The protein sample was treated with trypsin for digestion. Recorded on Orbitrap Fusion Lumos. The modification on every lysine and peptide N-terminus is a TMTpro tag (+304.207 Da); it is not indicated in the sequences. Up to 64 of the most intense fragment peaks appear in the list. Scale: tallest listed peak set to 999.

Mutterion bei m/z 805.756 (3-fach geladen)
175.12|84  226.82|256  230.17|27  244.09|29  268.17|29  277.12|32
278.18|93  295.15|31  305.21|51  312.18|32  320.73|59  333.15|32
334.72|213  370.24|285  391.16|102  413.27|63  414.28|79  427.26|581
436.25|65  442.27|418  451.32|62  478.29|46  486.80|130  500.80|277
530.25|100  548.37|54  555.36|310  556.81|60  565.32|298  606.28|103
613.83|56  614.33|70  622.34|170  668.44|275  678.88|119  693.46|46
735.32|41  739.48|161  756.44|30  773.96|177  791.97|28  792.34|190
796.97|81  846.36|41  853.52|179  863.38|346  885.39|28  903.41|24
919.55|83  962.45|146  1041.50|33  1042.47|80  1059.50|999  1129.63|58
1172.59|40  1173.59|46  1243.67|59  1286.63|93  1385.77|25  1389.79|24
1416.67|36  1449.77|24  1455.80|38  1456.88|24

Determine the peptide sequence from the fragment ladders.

The precursor is at m/z 805.756, its charge is 3+, and its neutral mass is 2414.246 Da.

With water plus a proton (19.018) as the starting point, the y ladder from the C-terminus reads:
y1 175.12: +156.10 = R
y2 312.18: +137.06 = H
y4 606.28: +294.10 = a mass that would fit F + M(+15.99), or M + Y
y5 735.32: +129.04 = E
y6 792.34: +57.02 = G
y7 863.38: +71.04 = A
y8 962.45: +99.07 = V
y9 1059.50: +97.05 = P
y10 1172.59: +113.09 = L/I
y11 1286.63: +114.04 = N
Whole peptide (MH+) minus the last y ion: 1128.62 = an unresolved gap

b series read N-terminus first; origin at a proton (1.007):
b1 442.27: +441.26 = H with the terminal +304.21
b2 555.36: +113.09 = L/I
b3 668.44: +113.08 = L/I
b4 739.48: +71.04 = A
b5 853.52: +114.04 = N
b7 1129.63: +276.11 = a mass that would fit E + F
b8 1243.67: +114.04 = N

These singly charged ions give only part of the sequence: HLLAN<gap 276.11>NLPVAGE<gap 294.10>HR. L stands for leucine or isoleucine, which have the same mass.

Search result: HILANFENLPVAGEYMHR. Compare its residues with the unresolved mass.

FE weighs 276.111, for the gap of 276.11.
YM weighs 294.104, for the gap of 294.10.
Its calculated mass is 2414.249 Da, and the precursor gives 2414.246.

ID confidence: almost certain
Peak identities: y1 at 175.12, y2 at 312.18, y4 at 606.28, y5 at 735.32, y6 at 792.34, y7 at 863.38, y8 at 962.45, y9 at 1059.50, y9++ at 530.25, y10 at 1172.59, y11 at 1286.63, b1 at 442.27, b2 at 555.36, b2++ at 278.18, b3 at 668.44, b3++ at 334.72, b4 at 739.48, b4++ at 370.24, b5 at 853.52, b5++ at 427.26, b6++ at 500.80, b7 at 1129.63, b7++ at 565.32, b8 at 1243.67, b8++ at 622.34, b9++ at 678.88, y2-NH3 at 295.15, y7-NH3 at 846.36, y9-H2O at 1041.50, y9-NH3 at 1042.47, b7-NH3++ at 556.81, b8-NH3++ at 613.83, a1 at 414.28, int. EN at 244.09, int. PVA at 268.17, int. FE at 277.12, int. ANF at 333.15, int. NFE at 391.16, intact tag at 305.21, b8-NH3++ isotope at 614.33, y10 isotope at 1173.59